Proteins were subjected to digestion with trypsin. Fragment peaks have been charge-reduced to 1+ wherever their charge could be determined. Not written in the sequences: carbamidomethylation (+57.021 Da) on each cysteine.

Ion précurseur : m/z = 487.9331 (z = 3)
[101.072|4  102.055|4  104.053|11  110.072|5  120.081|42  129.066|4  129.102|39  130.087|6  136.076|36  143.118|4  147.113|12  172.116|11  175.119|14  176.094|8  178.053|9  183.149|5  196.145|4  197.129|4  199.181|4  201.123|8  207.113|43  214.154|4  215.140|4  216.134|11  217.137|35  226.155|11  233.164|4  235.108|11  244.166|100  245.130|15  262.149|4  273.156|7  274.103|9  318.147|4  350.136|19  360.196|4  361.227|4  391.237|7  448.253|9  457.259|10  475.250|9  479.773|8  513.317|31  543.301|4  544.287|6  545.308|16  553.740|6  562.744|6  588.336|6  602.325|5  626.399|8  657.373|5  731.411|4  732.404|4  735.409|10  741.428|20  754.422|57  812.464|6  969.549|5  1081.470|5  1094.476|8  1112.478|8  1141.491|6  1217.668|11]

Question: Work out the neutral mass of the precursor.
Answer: 1460.777 Da, i.e. (m/z − 1.00728) × 3.

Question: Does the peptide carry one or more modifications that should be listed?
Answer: Nope.

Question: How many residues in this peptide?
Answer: The peptide is 13 residues long.

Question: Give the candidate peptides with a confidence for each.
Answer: MLFTSKPLSPQGR (almost certain)

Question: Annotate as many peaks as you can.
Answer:
m/z 754.422: y7
m/z 120.081: imm F
m/z 217.137: a2
m/z 245.130: b2
m/z 175.119: y1
m/z 104.053: imm M
m/z 1217.668: y11
m/z 457.259: y4
m/z 544.287: y5
m/z 969.549: y9
m/z 657.373: y6
m/z 101.072: imm Q
m/z 360.196: y3

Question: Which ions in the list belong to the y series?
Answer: y1, y3, y4, y5, y6, y7, y9 and y11.

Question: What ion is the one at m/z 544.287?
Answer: m/z 544.287: y5, the last 5 residues (SPQGR), charge 1+.

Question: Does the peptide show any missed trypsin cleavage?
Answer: Zero.